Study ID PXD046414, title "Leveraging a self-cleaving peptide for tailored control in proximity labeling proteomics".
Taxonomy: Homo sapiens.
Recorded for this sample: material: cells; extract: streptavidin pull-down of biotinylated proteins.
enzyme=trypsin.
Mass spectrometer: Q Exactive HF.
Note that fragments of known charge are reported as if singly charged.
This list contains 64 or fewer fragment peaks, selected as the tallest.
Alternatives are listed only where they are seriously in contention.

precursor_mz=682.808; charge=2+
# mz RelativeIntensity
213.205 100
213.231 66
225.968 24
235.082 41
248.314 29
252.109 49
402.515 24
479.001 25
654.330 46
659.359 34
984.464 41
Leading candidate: NHEGSWPSHGTR
Certainty: 90%
Mods: none | Cleavages seen: 3 of 11 | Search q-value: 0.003 | Cleavage: one end was not made by the enzyme | Residues the ladder does not order: N1-H2, G4-W6, P7-R12
Assigned peaks:
* 235.082 = b_2-NH3
* 252.109 = b_2
* 654.330 = y_6
* 984.464 = y_9